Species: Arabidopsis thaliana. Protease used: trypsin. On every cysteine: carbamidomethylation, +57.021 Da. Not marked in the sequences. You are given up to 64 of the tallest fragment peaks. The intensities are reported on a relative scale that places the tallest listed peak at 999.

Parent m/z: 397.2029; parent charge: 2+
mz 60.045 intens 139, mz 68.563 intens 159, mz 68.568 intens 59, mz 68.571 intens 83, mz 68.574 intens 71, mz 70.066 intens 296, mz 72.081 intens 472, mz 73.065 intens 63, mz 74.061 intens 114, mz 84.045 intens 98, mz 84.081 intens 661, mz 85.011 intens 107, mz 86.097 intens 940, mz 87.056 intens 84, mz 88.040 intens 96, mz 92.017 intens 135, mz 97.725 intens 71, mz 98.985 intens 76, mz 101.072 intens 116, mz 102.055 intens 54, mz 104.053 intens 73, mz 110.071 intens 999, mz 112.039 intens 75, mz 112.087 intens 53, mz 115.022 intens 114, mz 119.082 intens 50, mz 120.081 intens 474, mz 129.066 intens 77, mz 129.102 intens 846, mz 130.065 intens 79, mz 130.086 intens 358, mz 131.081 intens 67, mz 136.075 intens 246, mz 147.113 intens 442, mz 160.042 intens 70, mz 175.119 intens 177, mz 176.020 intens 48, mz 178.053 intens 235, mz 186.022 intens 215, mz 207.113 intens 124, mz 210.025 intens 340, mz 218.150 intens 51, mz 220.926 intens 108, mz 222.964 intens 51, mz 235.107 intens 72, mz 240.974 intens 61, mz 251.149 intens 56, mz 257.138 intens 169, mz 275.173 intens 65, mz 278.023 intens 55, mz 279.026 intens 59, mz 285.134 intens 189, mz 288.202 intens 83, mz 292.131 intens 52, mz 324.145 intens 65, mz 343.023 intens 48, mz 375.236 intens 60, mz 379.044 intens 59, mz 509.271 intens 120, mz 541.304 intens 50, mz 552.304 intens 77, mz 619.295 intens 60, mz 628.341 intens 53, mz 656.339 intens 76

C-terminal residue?
K (lysine).

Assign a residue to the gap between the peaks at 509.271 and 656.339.
Gap of 147.068 observed, consistent with residue mass 147.068 for phenylalanine (F).

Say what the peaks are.
147.113 (y1 +K), 218.150 (y2 +A), 275.173 (y3 +G), 509.271 (y5 +SF), 656.339 (y6 +F), 285.134 (b2 +HF), 324.145 (b6++), 129.102 (y1-H2O), 130.086 (y1-NH3), 257.138 (a2), 292.131 (internal-SFG), 60.045 (immonium S), 84.081 (immonium K-NH3), 110.071 (immonium H), 120.081 (immonium F)

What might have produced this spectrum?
{"HFSFGAK": "99%"}

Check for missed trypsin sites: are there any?
No.

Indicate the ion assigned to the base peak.
That peak, m/z 110.071, is immonium H: the immonium ion of histidine.

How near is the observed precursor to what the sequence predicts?
m/z (calc) = 397.2032; error = -0.8 ppm.

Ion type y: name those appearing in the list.
y1, y2, y3, y5 and y6.